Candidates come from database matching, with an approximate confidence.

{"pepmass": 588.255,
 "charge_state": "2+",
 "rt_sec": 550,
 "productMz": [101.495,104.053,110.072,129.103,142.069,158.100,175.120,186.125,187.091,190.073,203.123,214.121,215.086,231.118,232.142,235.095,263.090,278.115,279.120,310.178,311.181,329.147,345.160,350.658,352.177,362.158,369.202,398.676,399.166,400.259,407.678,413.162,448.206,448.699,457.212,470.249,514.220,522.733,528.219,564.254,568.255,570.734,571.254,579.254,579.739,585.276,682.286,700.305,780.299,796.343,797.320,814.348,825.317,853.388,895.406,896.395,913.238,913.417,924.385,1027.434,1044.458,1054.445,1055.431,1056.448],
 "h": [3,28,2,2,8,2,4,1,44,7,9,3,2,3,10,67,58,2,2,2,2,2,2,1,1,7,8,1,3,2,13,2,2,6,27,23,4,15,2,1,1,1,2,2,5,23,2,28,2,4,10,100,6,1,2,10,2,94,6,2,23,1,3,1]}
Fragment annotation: 175.12 y1 | 232.14 y2 | 369.20 y3 | 470.25 y4 | 585.28 y5 | 700.31 y6 | 350.66 y6^2 | 814.35 y7 | 407.68 y7^2 | 913.42 y8 | 457.21 y8^2 | 1044.46 y9 | 522.73 y9^2 | 263.09 b2 | 362.16 b3 | 352.18 y3-NH3 | 568.26 y5-NH3 | 796.34 y7-H2O | 797.32 y7-NH3 | 398.68 y7-H2O^2 | 399.17 y7-NH3^2 | 895.41 y8-H2O | 896.40 y8-NH3 | 448.21 y8-H2O^2 | 448.70 y8-NH3^2 | 1027.43 y9-NH3 | 514.22 y9-NH3^2 | 235.10 a2 | 579.74 precursor-NH3^2 | 186.13 internal-VN-CO | 203.12 internal-MV-CO | 214.12 internal-VN | 231.12 internal-MV | 329.15 internal-VND | 345.16 internal-MVN | 104.05 immonium M | 110.07 immonium H
Putative IDs:
* MMVNDDTHGR	secure
Mods: none; Chemical formula: C45H74N16O17S2; Monoisotopic mass: 1174.4859 Da; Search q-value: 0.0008; Precursor neutral mass: 1174.495 Da

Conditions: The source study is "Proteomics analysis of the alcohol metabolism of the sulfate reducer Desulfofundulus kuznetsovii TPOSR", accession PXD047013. Material from Desulfofundulus sp. TPOSR was analysed. Sample conditions: strain: TPOSR (DSM 110707); genome: GCF_011393055.1; material: cells; treatment: methanol (20 mM) as electron donor; time: mid-exponential phase. The protease used was trypsin. These are HCD spectra acquired on Orbitrap Exploris 480.